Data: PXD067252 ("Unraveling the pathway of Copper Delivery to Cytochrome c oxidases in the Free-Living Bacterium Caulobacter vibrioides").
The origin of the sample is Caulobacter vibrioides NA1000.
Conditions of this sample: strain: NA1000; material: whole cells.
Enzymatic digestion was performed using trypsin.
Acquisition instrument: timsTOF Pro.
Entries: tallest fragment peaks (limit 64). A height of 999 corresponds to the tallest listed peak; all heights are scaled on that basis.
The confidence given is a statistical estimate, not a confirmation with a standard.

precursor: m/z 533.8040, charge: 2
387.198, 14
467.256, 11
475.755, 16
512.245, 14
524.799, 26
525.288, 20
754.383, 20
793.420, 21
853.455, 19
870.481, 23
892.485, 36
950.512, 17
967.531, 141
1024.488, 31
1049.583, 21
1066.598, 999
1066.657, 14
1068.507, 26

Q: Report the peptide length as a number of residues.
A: Residues: 9.

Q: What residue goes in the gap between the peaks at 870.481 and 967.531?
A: The residue matching the gap of 97.050 is proline (P), residue mass 97.053.

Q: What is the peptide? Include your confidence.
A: {"VPVEVRPDR": "very strong, 99%"}

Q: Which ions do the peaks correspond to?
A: 387.198 = y3, 475.755 = y8-NH3++, 524.799 = precursor-H2O++, 525.288 = precursor-NH3++, 754.383 = y6-NH3, 853.455 = y7-NH3, 870.481 = y7, 892.485 = b8, 950.512 = y8-NH3, 967.531 = y8, 1066.598 = precursor